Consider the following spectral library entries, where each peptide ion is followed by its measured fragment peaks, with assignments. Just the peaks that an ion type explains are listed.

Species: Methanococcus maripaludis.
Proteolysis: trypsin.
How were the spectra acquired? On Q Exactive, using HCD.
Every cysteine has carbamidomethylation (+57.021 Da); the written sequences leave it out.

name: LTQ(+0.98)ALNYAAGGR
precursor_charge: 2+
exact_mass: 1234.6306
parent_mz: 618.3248
mz: [86.0972, 157.1342, 158.0927, 173.0925, 175.1192, 185.1288, 187.1447, 197.1290, 200.1038, 201.0874, 203.1032, 213.0874, 215.1397, 228.1350, 231.0982, 232.1406, 272.1361, 278.1142, 284.1252, 289.1626, 299.1719, 302.1354, 326.1718, 343.1732, 344.1825, 360.1999, 387.2240, 397.2091, 415.2184, 431.2372, 510.2932, 594.3007, 691.3176, 708.3438, 804.3987, 821.4283, 875.4426, 892.4655, 1021.5092, 1122.5568]
intensity: [595, 34, 35, 39, 80, 48, 452, 398, 46, 87, 72, 47, 358, 52, 128, 34, 36, 27, 42, 177, 33, 205, 217, 37, 90, 287, 43, 85, 150, 501, 29, 495, 90, 999, 31, 744, 29, 766, 541, 143]
ion: ["Imm-L/I", "AL-CO internal", "y1-NH3+", "Q(+0.98)A-CO internal", "y1+", "AL internal", "a2+", "b2-H2O+", "AAG internal", "Q(+0.98)A internal", "TQ(+0.98)-CO internal", "TQ(+0.98)-H2O internal", "b2+", "LN internal", "TQ(+0.98) internal", "y2+", "y3-NH3+", "NY internal", "TQ(+0.98)A-H2O internal", "y3+", "ALN internal", "TQ(+0.98)A internal", "b3-H2O+", "y4-NH3+", "b3+", "y4+", "a4+", "b4-H2O+", "b4+", "y5+", "b5-H2O+", "y6+", "y7-NH3+", "y7+", "y8-NH3+", "y8+", "y9-NH3+", "y9+", "y10+", "y11+"]
How sure: 99%